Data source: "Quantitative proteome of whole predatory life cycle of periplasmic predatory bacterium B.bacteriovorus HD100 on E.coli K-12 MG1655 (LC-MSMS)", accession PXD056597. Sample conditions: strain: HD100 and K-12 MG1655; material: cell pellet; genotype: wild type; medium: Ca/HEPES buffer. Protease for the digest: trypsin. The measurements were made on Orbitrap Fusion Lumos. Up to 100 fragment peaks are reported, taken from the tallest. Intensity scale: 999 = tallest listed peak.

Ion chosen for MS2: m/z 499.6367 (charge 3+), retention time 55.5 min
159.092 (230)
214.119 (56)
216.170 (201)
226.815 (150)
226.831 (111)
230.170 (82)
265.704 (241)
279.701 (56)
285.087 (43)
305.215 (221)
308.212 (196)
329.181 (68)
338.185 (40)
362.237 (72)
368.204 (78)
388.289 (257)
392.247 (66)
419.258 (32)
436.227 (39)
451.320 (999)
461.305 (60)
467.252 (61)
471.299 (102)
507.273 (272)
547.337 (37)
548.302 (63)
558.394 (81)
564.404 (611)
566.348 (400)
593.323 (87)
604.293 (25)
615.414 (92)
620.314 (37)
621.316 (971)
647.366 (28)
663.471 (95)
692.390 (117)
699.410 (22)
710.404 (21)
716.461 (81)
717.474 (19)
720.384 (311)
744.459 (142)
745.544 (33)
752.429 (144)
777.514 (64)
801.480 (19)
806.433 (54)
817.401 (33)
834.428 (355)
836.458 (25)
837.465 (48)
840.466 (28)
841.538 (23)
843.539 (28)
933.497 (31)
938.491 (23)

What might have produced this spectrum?
(tmtpro)-SDNVNVLK(tmtpro)
Confidence: 99%

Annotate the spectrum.
451.32 is y1, 621.32 is b3, 564.40 is y2, 834.43 is b5, 720.38 is b4, 507.27 is b2, 305.22 is whole tag, 692.39 is a4, 663.47 is y3, 593.32 is a3, 392.25 is b1, 777.51 is y4, 214.12 is internal-NV, 806.43 is a5, 817.40 is b5-NH3, 933.50 is b6, 604.29 is b3-NH3

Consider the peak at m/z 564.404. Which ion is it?
m/z 564.404 is y2: the last 2 residues (LK), charge 1+.